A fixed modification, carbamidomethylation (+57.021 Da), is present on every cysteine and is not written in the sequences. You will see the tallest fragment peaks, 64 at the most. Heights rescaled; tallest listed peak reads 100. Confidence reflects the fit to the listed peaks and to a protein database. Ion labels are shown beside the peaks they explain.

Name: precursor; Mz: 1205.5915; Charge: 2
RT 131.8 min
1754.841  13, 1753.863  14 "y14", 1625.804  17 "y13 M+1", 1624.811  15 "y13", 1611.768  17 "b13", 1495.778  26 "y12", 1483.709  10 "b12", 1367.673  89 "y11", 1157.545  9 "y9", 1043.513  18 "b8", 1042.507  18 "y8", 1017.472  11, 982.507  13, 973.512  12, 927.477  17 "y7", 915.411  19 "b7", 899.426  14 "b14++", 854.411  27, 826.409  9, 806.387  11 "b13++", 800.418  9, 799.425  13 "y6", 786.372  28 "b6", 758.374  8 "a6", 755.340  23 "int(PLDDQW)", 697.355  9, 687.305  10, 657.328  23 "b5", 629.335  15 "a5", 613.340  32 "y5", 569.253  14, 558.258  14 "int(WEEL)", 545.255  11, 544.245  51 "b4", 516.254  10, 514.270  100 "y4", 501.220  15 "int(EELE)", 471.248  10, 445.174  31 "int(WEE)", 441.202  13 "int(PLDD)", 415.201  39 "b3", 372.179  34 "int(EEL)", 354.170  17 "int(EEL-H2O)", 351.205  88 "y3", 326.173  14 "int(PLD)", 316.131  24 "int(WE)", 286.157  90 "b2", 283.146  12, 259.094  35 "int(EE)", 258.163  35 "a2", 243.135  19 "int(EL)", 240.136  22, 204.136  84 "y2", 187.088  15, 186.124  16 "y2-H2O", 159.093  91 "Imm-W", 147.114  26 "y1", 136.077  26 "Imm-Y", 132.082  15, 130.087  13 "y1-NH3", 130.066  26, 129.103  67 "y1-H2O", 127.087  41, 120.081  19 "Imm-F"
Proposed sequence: VWEELEEKPLDDQWVYFGK - confident, 99%
Molecular formula: C114H160N24O34
Matched intensity: 83%
Observed mass: 2409.168 Da

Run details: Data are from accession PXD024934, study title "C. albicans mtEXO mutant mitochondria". The sample was prepared from Candida albicans. Experimental condition: material: isolated mitochondria; extract: FASP trypsin digest. Proteins were subjected to digestion with trypsin. Data were collected with HCD fragmentation on LTQ Orbitrap Elite.